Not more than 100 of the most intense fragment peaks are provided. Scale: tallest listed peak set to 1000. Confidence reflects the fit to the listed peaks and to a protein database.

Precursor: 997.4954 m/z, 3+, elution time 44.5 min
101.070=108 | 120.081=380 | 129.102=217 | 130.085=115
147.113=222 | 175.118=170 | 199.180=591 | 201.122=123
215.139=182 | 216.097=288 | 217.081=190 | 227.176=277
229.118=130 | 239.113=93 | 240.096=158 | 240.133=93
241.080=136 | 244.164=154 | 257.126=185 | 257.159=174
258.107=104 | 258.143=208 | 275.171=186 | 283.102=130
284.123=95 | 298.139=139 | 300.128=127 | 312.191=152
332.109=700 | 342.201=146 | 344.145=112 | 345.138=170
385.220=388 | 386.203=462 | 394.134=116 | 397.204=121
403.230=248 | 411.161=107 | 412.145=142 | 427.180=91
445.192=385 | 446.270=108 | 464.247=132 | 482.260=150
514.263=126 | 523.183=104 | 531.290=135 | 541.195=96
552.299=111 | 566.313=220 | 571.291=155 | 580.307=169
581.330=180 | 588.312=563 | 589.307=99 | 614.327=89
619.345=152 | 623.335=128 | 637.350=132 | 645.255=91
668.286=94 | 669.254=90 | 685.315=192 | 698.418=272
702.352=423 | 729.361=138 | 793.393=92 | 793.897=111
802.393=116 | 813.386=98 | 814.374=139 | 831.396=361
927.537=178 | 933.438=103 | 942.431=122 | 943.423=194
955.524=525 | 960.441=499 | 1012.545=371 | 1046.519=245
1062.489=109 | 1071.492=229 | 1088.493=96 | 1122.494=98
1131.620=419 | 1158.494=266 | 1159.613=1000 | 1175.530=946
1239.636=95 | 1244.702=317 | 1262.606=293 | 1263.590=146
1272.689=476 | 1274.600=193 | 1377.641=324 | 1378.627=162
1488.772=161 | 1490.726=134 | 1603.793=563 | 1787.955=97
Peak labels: 1159.613 is b10 | 1175.530 is y10 | 332.109 is int. TDD | 199.180 is a2 | 588.312 is y5 | 1603.793 is b14 | 955.524 is b8 | 960.441 is y8 | 1272.689 is b11 | 386.203 is y3-NH3 | 702.352 is y6 | 1131.620 is a10 | 385.220 is y3-H2O | 445.192 is int. LTDD | 120.081 is Imm-F | 1012.545 is b9 | 831.396 is y7 | 1244.702 is a11 | 216.097 is int. SQ | 227.176 is b2 | 698.418 is b6 | 1158.494 is y10-NH3 | 403.230 is y3 | 147.113 is y1 | 129.102 is y1-H2O | 258.143 is y2-NH3 | 943.423 is y8-NH3 | 1274.600 is y11 | 217.081 is int. TD | 275.171 is y2 | 257.126 is int. QQ | 215.139 is int. LT | 257.159 is y2-H2O | 345.138 is int. SQE | 580.307 is b10++ | 1488.772 is b13 | 240.096 is int. QE-H2O | 571.291 is y5-NH3 | 342.201 is b3 | 814.374 is y7-NH3 | 531.290 is y4 | 229.118 is int. LD | 300.128 is int. NGQ | 514.263 is y4-NH3 | 201.122 is int. SL | 942.431 is y8-H2O | 802.393 is b14++ | 130.085 is y1-NH3 | 344.145 is int. DDL | 793.897 is b14-NH3++ | 101.070 is Imm-Q | 258.107 is int. QE | 813.386 is y7-H2O | 1088.493 is y9 | 793.393 is b14-H2O++
Ranking:
  LLDSLRQEGFLTDDLVSQEENGQQQK (prob. 99%)
PTMs: none
Formula: C126H204N36O48
Theoretical neutral mass: 2989.4629 Da
Error: +0.5 ppm
Matched intensity: 71%
Measured neutral mass: 2989.464 Da
Order not shown by the fragments: S4-R6, Q7-E8, T12-D13

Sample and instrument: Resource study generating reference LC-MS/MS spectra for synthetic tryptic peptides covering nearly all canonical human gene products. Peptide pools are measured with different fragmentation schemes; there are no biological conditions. Sample details: run type: standard. Tandem mass spectra were obtained by HCD. No biological sample was used; the peptides were synthesised.